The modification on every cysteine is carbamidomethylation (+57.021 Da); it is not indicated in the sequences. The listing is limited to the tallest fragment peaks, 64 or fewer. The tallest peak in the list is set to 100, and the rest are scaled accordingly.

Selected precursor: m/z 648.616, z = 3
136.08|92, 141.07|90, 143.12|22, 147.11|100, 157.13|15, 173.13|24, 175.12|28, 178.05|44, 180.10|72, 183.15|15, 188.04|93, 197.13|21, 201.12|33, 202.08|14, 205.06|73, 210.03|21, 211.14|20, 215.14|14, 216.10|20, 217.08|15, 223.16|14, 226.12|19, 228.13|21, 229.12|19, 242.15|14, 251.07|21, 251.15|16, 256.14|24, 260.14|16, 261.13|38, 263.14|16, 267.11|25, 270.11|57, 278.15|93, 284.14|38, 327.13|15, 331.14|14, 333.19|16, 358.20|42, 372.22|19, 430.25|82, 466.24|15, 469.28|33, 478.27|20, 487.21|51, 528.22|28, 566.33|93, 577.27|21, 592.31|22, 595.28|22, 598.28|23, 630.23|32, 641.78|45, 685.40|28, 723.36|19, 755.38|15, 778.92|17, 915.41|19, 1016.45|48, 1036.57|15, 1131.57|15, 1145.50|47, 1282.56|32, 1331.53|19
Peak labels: 147.11 (y1), 278.15 (y2), 478.27 (y4), 592.31 (y5), 755.38 (y6), 915.41 (y7), 1016.45 (y8), 1145.50 (y9), 1282.56 (y10), 641.78 (y10++), 205.06 (b2), 260.14 (y2-H2O), 261.13 (y2-NH3), 141.07 (b2-CH4SO), 270.11 (b3-CH4SO), 598.28 (b7-CH4SO), 216.10 (internal SAG), 242.15 (internal AGI), 136.08 (imm(Y))
Proposed sequence: GM[+15.9949]ESAGIHETCYNSIMK
How sure: 99%
Chemical formula: C79H126N22O29S3 | Theoretical neutral mass: 1942.8223 Da | Share of listed intensity explained: 41% | Bond coverage: 10 of 16 | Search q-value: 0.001 | Neutral mass: 1942.826 Da | Peptide ends: one end was not made by the enzyme

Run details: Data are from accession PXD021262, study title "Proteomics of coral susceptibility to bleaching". Conditions of this sample: organism: Montipora capitata; material: coral tissue and skeletal matrix. Proteolysis: trypsin. Instrument: Q Exactive; fragmentation: HCD.